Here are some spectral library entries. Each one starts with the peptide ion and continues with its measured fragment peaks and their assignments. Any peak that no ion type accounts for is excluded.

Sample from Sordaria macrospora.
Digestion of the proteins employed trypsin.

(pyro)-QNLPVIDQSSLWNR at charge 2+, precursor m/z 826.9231
169.133|999 (int(PV-CO)); 1118.558|982 (y(9)); 1005.477|952 (y(8));
890.447|436 (y(7)); 535.288|387 (b(5)); 197.128|382 (int(PV));
507.293|356 (a(5)); 762.389|310 (y(6)); 436.218|307 (b(4));
475.241|281 (y(3)); 289.162|223 (y(2)); 675.354|202 (y(5));
425.240|197 (int(PVID)); 339.166|177 (b(3)); 408.224|142 (a(4));
310.211|122 (int(LPV)); 175.119|117 (y(1)); 588.324|86 (y(4));
311.170|79 (a(3)); 657.844|70 (y(11)²⁺); 873.425|68 (y(7)-NH3);
553.296|53 (int(PVIDQ)); 648.366|40 (b(6)); 272.135|33 (y(2)-NH3);
872.431|20 (y(7)-H2O); 419.190|20 (b(4)-NH3)
Confidence: 99%

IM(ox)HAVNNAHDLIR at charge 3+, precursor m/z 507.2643
1259.657|999 (y(11)); 653.370|763 (y(5)); 1051.557|590 (y(9));
516.313|530 (y(4)); 209.103|460 (int(HA)); 175.119|406 (y(1));
401.286|387 (y(3)); 952.495|361 (y(8)); 561.807|271 (y(10)²⁺);
197.128|264 (b(2)-CH4SO); 1122.603|235 (y(10)); 327.190|197 (y(5)²⁺);
724.411|182 (y(6)); 526.288|163 (y(9)²⁺); 1342.691|159 (y(12)-CH4SO);
261.128|145 (b(2)); 838.449|142 (y(7))
Confidence: 99%

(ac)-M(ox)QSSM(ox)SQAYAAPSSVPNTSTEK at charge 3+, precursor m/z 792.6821
1146.563|999 (y(11)); 776.376|942 (y(7)); 925.335|360 (b(8));
190.053|336 (b(1)); 962.477|131 (y(9)); 1049.504|99 (y(10));
254.113|83 (b(2)-CH4SO); 405.143|68 (b(3)); 875.440|60 (y(8));
907.321|57 (b(8)-H2O); 861.338|53 (b(8)-CH4SO); 621.198|53 (b(5)-H2O);
758.364|51 (y(7)-H2O); 318.111|48 (b(2)); 272.123|39 (int(PSS));
371.191|38 (int(PSSV)); 216.097|38 (int(QS)); 185.092|36 (int(PS));
474.162|31 (b(4)-H2O); 565.281|28 (y(5)); 464.234|24 (y(4));
1088.404|23 (b(9)); 313.150|22 (int(PNT))
Confidence: 99%